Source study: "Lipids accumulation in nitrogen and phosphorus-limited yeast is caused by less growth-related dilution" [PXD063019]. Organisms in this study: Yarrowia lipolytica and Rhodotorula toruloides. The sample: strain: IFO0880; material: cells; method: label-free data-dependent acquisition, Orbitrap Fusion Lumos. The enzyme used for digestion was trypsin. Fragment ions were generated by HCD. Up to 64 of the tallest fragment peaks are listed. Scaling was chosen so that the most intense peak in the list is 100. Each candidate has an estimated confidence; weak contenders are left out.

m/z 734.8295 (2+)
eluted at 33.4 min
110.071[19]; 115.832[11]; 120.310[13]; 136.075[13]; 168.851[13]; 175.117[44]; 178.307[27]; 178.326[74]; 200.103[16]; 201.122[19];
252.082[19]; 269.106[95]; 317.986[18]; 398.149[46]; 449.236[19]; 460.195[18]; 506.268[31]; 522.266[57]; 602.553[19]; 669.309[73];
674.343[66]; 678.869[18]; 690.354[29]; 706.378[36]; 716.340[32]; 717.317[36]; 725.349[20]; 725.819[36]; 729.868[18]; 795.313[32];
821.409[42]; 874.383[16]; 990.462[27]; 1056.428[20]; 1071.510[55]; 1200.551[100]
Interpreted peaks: 1200.551: y(12)+, 269.106: b(2)+, 669.309: y(13)++, 674.343: y(8)+, 1071.510: y(11)+, 398.149: b(3)+, 821.409: y(9)+, 725.819: precursor-H2O++, 795.313: b(6)+, 449.236: y(5)+, 110.071: immonium H, 200.103: int GAA, 136.075: immonium Y
Proposed sequence: MHESYFPGAAGSSK (confidence 90%)
Modified residues: none
Precursor mass error: -0.6 ppm
Matched intensity: 50%
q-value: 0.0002